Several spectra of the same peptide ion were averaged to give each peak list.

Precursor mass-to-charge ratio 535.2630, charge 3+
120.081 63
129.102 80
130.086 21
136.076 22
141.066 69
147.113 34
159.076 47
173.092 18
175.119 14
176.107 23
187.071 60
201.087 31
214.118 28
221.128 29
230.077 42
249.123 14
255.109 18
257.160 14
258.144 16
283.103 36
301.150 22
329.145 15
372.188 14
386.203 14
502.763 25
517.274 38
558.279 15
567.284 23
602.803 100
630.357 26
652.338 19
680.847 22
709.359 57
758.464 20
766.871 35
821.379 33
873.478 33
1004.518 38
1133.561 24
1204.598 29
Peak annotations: 147.113 = y1 +K, 517.274 = y4 +NQQ, 630.357 = y5 +I, 873.478 = y7 +DK, 1004.518 = y8 +M, 502.763 = y8(2+), 1133.561 = y9 +E, 567.284 = y9(2+), 1204.598 = y10 +A, 602.803 = y10(2+), 652.338 = y11(2+) +V, 680.847 = y12(2+) +G, 709.359 = y13(2+) +G, 766.871 = y14(2+) +N(deam), 187.071 = b2 +AN(deam), 129.102 = y1-H2O, 130.086 = y1-NH3, 257.160 = y2-H2O, 258.144 = y2-NH3, 386.203 = y3-NH3, 558.279 = y9-H2O(2+), 283.103 = b4-H2O, 159.076 = a2, 173.092 = internal AE-CO, 201.087 = internal AE, 214.118 = internal GGV, 230.077 = internal N(deam)GG, 329.145 = internal N(deam)GGV
Best match: AN(deam)GGVAEMDKINQQK 0.99
Mods: deamidation on N2
Calculated mass: 1602.7672 Da
From protein: Phosphoserine aminotransferase (serC, P23721)
Protein positions: 258-272
Taxon: Escherichia coli
Order not shown by the fragments: D9-K10, N12-Q14

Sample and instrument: The biological material was derived from Escherichia coli. Peptides were fragmented with HCD.